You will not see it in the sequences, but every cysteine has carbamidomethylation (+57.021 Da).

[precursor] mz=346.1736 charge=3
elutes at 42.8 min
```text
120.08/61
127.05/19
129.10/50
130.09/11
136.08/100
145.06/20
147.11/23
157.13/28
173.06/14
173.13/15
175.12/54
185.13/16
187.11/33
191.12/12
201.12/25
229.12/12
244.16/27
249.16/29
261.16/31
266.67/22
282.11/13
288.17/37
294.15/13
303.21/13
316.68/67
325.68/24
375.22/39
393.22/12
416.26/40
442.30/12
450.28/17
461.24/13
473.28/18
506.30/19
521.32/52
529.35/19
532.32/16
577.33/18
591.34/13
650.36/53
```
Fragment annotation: y1 +R 175.12, y2 +K 303.21, y3 +F 450.28, y4 +A 521.32, y4^2 261.16, y5 +E 650.36, y5^2 325.68, y6^2 +V 375.22, y8^2 +GD 461.24, b2 +DG 173.06, y5-H2O^2 316.68, a2 145.06, VE-CO internal 201.12, VE internal 229.12, Imm-F 120.08
Possible sequences:
#1 DGDVEAFKR [99%]
Error: +0.4 ppm | Explained intensity: 45% | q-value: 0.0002

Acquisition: Proteolytic enzyme: trypsin. Which fragmentation method? HCD.